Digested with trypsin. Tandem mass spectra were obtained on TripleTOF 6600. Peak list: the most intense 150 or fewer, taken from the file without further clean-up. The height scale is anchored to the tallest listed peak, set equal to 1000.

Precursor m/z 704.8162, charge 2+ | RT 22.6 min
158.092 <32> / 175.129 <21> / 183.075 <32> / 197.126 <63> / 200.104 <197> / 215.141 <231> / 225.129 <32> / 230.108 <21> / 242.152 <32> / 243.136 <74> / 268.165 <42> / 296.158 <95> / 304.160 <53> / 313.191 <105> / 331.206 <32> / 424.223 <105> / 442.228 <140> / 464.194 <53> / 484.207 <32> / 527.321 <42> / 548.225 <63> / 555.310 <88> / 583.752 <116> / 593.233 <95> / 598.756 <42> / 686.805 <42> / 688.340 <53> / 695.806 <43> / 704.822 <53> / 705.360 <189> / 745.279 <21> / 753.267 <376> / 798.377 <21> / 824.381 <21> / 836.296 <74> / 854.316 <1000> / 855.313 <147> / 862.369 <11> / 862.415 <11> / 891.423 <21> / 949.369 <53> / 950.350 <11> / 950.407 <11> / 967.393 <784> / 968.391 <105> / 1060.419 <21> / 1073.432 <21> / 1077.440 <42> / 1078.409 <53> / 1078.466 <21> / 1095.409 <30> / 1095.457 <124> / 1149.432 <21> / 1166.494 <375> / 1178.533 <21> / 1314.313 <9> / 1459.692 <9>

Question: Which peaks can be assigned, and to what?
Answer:
* 304.16 = y2 +ER
* 464.19 = y3 +C(+57.02)
* 593.23 = y4 +E
* 753.27 = y5 +C(+57.02)
* 854.32 = y6 +T
* 967.39 = y7 +L
* 484.21 = y7(2+)
* 1095.46 = y8 +Q
* 548.23 = y8(2+)
* 1166.49 = y9 +A
* 583.75 = y9(2+)
* 243.14 = b2 +EI
* 442.23 = b4 +AQ
* 555.31 = b5 +L
* 158.09 = y1-NH3
* 836.30 = y6-H2O
* 949.37 = y7-H2O
* 1077.44 = y8-H2O
* 1078.41 = y8-NH3
* 296.16 = b3-H2O
* 424.22 = b4-H2O
* 798.38 = b7-H2O
* 215.14 = a2
* 527.32 = a5
* 695.81 = p-H2O(2+)
* 200.10 = internal AQ
* 242.15 = internal QL
* 855.31 = y6+i
* 968.39 = y7+i

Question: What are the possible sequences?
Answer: EIAQLTC(+57.02)EC(+57.02)ER, probability 99%